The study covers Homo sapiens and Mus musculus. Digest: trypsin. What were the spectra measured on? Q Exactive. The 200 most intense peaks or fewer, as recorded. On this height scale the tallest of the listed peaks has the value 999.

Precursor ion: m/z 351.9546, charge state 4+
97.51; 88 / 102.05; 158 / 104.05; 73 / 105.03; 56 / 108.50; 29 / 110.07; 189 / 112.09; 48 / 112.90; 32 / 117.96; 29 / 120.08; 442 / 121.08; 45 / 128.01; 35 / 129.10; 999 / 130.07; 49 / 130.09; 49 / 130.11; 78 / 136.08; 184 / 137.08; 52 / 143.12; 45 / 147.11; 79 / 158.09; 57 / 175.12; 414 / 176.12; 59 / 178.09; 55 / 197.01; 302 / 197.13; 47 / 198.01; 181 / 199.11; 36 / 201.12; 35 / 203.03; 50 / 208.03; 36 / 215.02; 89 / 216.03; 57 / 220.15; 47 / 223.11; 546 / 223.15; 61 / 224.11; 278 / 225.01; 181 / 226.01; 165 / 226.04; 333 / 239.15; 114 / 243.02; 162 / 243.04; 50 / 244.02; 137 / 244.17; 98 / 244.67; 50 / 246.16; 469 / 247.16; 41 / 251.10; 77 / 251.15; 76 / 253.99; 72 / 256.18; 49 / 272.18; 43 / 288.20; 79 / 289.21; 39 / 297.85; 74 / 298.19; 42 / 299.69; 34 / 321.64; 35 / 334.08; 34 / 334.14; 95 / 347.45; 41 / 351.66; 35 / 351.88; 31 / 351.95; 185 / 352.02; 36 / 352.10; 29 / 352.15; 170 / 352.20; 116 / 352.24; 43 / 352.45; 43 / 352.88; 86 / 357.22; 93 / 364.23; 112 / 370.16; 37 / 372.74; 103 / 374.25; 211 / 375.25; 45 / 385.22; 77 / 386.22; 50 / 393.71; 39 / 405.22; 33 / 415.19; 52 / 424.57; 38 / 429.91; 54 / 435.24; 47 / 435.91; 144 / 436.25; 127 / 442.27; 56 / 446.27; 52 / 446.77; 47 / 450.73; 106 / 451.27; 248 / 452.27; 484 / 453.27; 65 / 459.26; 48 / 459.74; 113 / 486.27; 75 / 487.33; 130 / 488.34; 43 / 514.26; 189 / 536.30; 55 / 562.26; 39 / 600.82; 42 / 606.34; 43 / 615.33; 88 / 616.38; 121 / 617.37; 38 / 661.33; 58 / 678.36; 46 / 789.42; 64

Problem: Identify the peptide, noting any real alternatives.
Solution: {"VREEFKELKAR": "near certain, 99%"}

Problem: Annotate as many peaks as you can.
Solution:
mz,ion
175.12,y1
246.16,y2
374.25,y3
487.33,y4
244.17,y4^2
616.38,y5
372.74,y6^2
446.27,y7^2
297.85,y7^3
435.91,y10^3
256.18,b2
385.22,b3
514.26,b4
661.33,b5
789.42,b6
459.74,b7^2
158.09,y1-NH3
299.69,y5-H2O^2
364.23,y6-NH3^2
239.15,b2-NH3
120.08,b2-NH3^2
450.73,b7-H2O^2
357.22,a3
486.27,a4
347.45,precursor-H2O^4
351.95,precursor^4
415.19,internal REE
562.26,internal REEF
102.05,imm E
112.09,imm R-NH3
176.12,y1 13C
244.67,y4^2 13C
247.16,y2 13C
298.19,y7^3 13C
375.25,y3 13C
436.25,y10^3 13C
446.77,y7^2 13C
488.34,y4 13C
617.37,y5 13C